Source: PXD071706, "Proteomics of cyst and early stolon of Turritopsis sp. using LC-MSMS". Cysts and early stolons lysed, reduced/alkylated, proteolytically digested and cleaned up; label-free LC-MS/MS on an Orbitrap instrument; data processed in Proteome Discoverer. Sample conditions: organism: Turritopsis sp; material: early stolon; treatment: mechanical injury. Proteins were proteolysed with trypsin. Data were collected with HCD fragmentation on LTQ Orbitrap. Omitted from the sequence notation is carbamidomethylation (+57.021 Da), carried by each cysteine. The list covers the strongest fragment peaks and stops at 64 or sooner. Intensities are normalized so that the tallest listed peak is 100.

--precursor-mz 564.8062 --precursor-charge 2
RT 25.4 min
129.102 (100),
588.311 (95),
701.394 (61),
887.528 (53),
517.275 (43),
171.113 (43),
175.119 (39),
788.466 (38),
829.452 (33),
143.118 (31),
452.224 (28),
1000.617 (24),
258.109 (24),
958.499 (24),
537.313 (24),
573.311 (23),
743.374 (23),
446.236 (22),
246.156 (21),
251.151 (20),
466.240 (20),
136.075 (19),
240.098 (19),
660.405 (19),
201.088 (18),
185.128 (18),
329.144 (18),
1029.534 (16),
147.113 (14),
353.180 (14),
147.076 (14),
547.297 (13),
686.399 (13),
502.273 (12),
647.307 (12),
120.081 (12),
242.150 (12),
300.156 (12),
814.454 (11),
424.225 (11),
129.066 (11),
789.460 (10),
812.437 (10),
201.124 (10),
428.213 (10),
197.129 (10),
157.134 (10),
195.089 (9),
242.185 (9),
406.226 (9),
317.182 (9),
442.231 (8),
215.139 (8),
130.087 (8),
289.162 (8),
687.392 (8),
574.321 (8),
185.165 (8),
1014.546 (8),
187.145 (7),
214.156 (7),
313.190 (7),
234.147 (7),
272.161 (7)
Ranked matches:
1) VAEQLAAAEAR | 0.99
PTMs: none | Chemical formula: C47H81N15O17 | Precursor mass error: +3.9 ppm | Explained intensity: 39% | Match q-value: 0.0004 | Residues the ladder does not order: A8-E9
Annotation: 143.118 = a2, 171.113 = b2, 175.119 = y1, 246.156 = y2, 272.161 = a3, 300.156 = b3, 313.190 = int(QLA), 329.144 = int(AEQ), 406.226 = y8-H2O^2+, 428.213 = b4, 442.231 = int(AEQL), 446.236 = y4, 517.275 = y5, 588.311 = y6, 701.394 = y7, 829.452 = y8, 958.499 = y9, 1029.534 = y10